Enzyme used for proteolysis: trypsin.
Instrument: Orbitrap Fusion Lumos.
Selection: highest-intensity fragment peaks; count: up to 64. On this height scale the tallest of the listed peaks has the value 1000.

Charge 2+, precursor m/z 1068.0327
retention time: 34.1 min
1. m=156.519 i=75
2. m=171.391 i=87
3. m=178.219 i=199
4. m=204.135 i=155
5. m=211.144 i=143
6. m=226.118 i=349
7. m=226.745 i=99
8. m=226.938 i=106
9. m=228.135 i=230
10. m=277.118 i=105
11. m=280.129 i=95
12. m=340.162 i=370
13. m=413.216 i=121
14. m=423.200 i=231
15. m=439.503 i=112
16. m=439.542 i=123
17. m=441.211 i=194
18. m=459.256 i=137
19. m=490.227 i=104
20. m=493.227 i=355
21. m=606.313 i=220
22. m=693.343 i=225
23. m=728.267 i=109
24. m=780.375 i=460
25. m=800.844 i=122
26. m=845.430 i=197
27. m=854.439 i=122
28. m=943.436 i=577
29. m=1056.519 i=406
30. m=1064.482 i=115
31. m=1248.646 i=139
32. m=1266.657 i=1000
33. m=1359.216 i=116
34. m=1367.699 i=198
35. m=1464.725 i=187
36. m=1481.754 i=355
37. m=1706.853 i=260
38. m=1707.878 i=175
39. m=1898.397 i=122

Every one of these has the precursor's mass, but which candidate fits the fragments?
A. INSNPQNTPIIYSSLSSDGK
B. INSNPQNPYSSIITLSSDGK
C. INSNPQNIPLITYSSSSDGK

Selected: A, INSNPQNTPIIYSSLSSDGK. A count of matched b and y ions gives 12 for A, 7 for B and 6 for C.

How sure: 0.99
Annotated peaks: 1266.657 = y12+, 943.436 = y9+, 780.375 = y8+, 1056.519 = y10+, 340.162 = internal NPQ, 493.227 = y5+, 1481.754 = y14+, 226.118 = internal PQ, 1706.853 = y16+, 228.135 = b2+, 693.343 = y7+, 606.313 = y6+, 1367.699 = y13+, 845.430 = y16-NH3++, 441.211 = internal PQNT, 1464.725 = y14-NH3+, 204.135 = y2+, 211.144 = internal PI, 1248.646 = y12-H2O+